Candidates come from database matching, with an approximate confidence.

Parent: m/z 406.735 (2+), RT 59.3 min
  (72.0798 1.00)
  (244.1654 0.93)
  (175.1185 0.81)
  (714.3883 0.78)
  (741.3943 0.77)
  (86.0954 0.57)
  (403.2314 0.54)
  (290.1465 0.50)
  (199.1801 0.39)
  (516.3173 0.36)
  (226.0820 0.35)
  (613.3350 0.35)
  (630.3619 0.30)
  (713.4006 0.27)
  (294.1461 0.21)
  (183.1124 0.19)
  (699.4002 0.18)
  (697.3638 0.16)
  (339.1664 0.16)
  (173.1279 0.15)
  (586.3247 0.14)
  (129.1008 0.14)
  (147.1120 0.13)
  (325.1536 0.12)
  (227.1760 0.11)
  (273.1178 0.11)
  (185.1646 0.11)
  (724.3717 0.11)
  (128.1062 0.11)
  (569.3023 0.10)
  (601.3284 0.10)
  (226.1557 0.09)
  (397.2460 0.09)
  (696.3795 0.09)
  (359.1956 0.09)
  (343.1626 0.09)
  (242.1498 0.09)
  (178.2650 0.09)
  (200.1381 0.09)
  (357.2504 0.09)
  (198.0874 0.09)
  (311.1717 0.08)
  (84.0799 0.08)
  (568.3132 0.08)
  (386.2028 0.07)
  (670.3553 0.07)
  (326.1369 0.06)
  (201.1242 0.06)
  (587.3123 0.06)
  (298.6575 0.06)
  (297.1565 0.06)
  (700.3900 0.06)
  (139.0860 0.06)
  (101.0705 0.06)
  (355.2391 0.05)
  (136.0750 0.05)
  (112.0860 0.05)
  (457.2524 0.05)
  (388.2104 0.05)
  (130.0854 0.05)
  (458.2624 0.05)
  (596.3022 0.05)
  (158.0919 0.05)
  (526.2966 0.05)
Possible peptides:
1) VT(-18.01)NIIDR [low]
2) VT(-18.01)NILDR [low]
The I/L forms fit the peaks equally well.
Assignments for the leading candidate:
72.0798	immonium V
86.0954	immonium L/I
112.0860	immonium R-NH3
158.0919	y1-NH3
175.1185	y1
183.1124	b2
198.0874	int T(-18.01)N
199.1801	int II-CO
227.1760	int II
273.1178	y2-NH3
290.1465	y2
297.1565	b3
311.1717	int T(-18.01)NI
386.2028	y3-NH3
403.2314	y3
516.3173	y4
613.3350	y5-NH3
630.3619	y5
696.3795	y6-NH3
713.4006	y6

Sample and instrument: Sample conditions: organism: Saccharomyces cerevisiae. Protease used: trypsin. Fragmentation | HCD.